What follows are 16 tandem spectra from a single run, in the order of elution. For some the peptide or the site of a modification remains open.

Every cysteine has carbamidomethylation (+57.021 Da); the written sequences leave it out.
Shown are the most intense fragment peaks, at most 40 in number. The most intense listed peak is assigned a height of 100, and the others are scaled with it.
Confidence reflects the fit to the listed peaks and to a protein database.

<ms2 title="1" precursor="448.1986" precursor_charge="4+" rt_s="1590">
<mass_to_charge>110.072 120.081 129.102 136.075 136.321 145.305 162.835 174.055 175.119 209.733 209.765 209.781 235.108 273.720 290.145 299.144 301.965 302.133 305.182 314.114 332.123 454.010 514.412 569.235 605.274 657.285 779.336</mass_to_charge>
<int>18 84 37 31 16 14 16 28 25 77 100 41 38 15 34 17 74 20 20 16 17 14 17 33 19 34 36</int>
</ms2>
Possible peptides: none found

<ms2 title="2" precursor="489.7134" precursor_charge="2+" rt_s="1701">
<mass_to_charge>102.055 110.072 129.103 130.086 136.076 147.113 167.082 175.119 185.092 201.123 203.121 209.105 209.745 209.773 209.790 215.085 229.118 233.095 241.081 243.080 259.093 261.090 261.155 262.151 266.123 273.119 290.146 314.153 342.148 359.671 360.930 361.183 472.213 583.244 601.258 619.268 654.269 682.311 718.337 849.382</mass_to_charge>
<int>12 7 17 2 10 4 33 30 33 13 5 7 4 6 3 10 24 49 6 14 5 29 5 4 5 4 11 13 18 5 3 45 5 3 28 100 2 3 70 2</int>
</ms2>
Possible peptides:
  EMVEEADR - very likely, 95%
Ion assignments: 175.119 -> y1, 290.146 -> y2, 361.183 -> y3, 619.268 -> y5, 718.337 -> y6, 359.671 -> y6++, 849.382 -> y7, 261.090 -> b2, 273.119 -> y2-NH3, 472.213 -> y4-H2O, 601.258 -> y5-H2O, 243.080 -> b2-H2O, 342.148 -> b3-H2O, 102.055 -> a1, 233.095 -> a2, 201.123 -> internal-VE-CO, 229.118 -> internal-VE, 241.081 -> internal-EE-H2O, 259.093 -> internal-EE

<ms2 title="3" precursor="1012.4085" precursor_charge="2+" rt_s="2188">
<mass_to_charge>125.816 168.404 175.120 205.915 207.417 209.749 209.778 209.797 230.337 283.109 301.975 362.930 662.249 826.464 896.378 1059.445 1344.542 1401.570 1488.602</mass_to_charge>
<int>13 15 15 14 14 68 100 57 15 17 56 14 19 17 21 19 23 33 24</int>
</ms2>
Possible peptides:
  SGGGGGYSGGGGGGYSGGGGGGYER - very likely, 90%
Ion assignments: 175.120 -> y1, 896.378 -> y10, 1059.445 -> y11, 1344.542 -> y16, 1401.570 -> y17, 1488.602 -> y18, 662.249 -> b9-H2O

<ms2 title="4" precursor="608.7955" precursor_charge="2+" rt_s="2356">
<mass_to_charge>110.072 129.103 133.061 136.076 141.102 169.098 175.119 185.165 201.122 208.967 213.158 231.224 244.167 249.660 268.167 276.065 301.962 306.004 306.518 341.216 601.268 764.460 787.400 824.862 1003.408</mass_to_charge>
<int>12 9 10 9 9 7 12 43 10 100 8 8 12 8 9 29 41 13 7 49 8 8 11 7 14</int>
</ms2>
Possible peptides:
  LSNDPDAYPPK - likely, 80%
Ion assignments: 244.167 -> y2, 341.216 -> y3, 787.400 -> y7, 201.122 -> b2, 129.103 -> y1-H2O, 136.076 -> immonium Y

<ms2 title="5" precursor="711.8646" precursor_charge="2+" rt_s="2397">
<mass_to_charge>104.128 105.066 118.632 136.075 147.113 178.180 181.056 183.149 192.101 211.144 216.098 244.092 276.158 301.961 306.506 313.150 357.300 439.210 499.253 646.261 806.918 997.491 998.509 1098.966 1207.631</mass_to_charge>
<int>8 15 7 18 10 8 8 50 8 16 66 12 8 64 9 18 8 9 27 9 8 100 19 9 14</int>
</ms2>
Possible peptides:
  SQPIPAENNEPVK - likely, 75%
Ion assignments: 147.113 -> y1, 997.491 -> y9, 499.253 -> y9++, 1207.631 -> y11, 216.098 -> b2, 313.150 -> b3, 183.149 -> internal-PI-CO, 211.144 -> internal-PI, 244.092 -> internal-EN

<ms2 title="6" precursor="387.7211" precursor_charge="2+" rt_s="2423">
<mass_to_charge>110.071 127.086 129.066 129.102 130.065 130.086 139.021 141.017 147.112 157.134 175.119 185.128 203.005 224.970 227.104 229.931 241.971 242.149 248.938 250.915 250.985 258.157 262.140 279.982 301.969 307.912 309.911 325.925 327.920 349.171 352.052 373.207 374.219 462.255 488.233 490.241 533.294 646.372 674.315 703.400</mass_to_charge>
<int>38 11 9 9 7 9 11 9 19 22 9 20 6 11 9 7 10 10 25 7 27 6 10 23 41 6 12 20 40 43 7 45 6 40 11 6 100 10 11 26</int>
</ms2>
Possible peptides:
  AGIALSDK - near certain, 98%
Ion assignments: 147.112 -> y1, 262.140 -> y2, 349.171 -> y3, 462.255 -> y4, 533.294 -> y5, 646.372 -> y6, 703.400 -> y7, 129.066 -> b2, 242.149 -> b3, 129.102 -> y1-H2O, 130.086 -> y1-NH3

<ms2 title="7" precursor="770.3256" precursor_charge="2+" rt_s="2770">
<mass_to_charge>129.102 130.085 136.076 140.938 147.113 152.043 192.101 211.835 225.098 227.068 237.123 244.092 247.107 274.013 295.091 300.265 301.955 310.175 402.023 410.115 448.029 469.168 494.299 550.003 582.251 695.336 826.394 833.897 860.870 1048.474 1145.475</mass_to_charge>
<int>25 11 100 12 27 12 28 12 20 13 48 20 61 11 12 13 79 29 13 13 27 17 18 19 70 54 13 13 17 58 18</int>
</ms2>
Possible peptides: not identified

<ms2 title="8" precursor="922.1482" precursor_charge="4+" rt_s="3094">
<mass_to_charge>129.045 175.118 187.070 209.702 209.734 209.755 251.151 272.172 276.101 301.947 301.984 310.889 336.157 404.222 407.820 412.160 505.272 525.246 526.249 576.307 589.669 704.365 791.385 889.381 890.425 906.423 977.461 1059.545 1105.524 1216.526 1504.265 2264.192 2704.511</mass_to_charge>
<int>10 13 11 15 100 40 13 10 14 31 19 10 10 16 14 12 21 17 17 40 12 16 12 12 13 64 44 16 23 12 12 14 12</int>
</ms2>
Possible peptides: not identified

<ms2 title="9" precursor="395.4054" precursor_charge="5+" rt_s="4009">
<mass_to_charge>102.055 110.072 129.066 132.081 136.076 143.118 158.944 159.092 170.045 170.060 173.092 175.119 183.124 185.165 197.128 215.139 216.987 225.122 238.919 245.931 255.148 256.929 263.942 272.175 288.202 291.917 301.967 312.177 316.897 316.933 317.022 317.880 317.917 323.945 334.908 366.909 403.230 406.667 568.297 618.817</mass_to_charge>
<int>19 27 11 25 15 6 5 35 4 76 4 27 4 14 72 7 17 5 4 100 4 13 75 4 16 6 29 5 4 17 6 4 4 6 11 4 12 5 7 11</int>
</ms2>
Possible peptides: no confident match

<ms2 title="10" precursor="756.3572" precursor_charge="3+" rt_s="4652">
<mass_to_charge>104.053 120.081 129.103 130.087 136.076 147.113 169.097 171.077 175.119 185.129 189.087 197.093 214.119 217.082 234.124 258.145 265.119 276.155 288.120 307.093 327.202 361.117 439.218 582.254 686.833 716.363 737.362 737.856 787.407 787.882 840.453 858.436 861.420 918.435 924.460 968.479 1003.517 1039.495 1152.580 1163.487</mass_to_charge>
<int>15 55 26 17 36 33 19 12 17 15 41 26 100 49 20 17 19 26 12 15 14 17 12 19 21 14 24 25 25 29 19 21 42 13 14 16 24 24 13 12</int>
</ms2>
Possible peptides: unassigned

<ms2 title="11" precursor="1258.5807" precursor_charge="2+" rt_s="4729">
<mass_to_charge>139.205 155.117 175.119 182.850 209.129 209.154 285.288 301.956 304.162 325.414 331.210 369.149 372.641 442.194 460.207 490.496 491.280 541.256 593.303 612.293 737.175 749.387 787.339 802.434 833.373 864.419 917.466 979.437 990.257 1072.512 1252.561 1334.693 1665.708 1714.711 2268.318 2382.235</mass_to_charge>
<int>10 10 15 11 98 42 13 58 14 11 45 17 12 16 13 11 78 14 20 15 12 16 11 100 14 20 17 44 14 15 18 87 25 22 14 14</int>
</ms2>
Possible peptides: no reliable match

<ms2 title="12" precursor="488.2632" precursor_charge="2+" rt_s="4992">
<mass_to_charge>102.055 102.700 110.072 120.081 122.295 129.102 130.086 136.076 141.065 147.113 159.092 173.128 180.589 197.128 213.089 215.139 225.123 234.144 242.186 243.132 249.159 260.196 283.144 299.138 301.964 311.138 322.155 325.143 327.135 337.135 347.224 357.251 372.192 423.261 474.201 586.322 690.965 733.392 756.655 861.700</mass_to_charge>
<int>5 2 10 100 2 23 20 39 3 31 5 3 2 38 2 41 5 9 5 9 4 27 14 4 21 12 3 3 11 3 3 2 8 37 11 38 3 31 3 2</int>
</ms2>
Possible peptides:
  ELFYYLK - very likely, 90%
Ion assignments: 147.113 -> y1, 260.196 -> y2, 423.261 -> y3, 586.322 -> y4, 733.392 -> y5, 243.132 -> b2, 129.102 -> y1-H2O, 130.086 -> y1-NH3, 242.186 -> y2-H2O, 225.123 -> b2-H2O, 372.192 -> b3-H2O, 102.055 -> a1, 215.139 -> a2, 283.144 -> internal-FY-CO, 299.138 -> internal-YY-CO, 311.138 -> internal-FY, 327.135 -> internal-YY, 474.201 -> internal-FYY, 120.081 -> immonium F, 136.076 -> immonium Y

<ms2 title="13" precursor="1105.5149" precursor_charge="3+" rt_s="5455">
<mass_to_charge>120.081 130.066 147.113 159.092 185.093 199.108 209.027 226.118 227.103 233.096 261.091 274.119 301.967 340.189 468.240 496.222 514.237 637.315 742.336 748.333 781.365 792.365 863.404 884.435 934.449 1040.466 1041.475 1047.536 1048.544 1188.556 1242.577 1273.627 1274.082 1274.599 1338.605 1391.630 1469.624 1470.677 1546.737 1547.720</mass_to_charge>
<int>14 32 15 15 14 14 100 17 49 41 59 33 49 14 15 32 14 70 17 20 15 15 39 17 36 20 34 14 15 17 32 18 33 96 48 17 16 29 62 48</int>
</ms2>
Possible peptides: no peptide assigned

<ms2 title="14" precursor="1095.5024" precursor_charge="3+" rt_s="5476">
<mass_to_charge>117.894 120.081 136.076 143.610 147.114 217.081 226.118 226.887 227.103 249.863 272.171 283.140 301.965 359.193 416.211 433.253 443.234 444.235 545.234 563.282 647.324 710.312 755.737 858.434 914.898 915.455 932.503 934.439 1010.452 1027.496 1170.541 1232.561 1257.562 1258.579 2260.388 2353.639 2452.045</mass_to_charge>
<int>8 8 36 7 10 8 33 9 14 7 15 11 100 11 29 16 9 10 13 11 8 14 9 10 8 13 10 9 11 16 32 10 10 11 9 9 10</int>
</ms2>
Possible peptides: no confident match

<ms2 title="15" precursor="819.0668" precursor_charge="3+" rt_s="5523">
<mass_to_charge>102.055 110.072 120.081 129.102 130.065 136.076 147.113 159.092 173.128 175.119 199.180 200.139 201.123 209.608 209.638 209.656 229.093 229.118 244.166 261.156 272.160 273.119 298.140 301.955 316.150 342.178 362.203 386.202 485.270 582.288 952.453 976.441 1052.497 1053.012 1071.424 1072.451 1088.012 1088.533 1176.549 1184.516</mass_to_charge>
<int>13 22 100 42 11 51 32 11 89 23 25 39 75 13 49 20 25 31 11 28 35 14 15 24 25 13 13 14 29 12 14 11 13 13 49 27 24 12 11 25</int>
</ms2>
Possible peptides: no confident match

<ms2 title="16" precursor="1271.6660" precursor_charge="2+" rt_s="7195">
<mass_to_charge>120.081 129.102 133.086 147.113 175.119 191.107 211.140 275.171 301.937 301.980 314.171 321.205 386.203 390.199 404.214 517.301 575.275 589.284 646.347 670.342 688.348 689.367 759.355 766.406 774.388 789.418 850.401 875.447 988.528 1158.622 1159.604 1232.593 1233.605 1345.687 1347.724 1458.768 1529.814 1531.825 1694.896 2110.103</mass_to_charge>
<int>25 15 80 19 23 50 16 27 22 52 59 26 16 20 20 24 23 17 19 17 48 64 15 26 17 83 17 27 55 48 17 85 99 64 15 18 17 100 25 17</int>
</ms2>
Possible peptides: none found

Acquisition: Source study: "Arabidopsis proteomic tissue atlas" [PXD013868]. Derived from Arabidopsis thaliana. The sample: strain: Columbia-0; genotype: wild type. Protease used: trypsin. Instrument: Q Exactive HF; fragmentation: HCD.